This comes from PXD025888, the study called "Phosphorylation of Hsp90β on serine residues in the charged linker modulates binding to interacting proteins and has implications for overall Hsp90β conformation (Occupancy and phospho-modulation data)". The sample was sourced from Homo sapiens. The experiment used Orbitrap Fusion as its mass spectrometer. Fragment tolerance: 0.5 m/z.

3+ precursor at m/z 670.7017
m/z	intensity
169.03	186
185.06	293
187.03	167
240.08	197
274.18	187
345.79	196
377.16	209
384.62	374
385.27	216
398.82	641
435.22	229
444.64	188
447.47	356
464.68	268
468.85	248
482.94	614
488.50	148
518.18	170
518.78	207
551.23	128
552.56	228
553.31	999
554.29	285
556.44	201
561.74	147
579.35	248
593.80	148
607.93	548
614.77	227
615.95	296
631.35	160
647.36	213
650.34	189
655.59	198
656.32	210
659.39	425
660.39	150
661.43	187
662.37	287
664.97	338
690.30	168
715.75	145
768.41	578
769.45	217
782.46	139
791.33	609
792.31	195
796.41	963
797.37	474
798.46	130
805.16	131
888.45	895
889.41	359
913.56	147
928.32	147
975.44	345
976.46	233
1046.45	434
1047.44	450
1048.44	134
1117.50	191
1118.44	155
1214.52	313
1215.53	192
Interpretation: PIR[+10.0083]PGQHPAASPTHPSAIR[+10.0083]
Match probability: 0.99
Other contenders: none
Modifications: a heavy SILAC label on R3 and a heavy SILAC label on R19
Intensity explained: 61%
From protein: Kinesin-1 heavy chain (KIF5B, P33176)
Location: 923-941
Measured neutral mass: 2009.083 Da
Identified fragments: y1 = 185.06, y6(2+) or b10(3+) = 345.79, b3 = 377.16, b7(2+) = 398.82, b8(2+) = 447.47, b9(2+) = 482.94, y9(2+) = 488.50, b10(2+) = 518.18, y5 = 553.31, y5 isotope = 554.29, b11(2+) = 561.74, y12(2+) = 607.93, a6 = 631.35, b6 = 659.39, b6 isotope = 660.39, p-H2O(3+) = 664.97, y6 = 690.30, y7 = 791.33, y7 isotope = 792.31, b7 = 796.41, b7 isotope = 797.37, y8 = 888.45, y8 isotope = 889.41, b18(2+) = 913.56, y9 = 975.44, y9 isotope = 976.46, y10 = 1046.45, y11 = 1117.50, y11 isotope = 1118.44, y12 = 1214.52, y12 isotope = 1215.53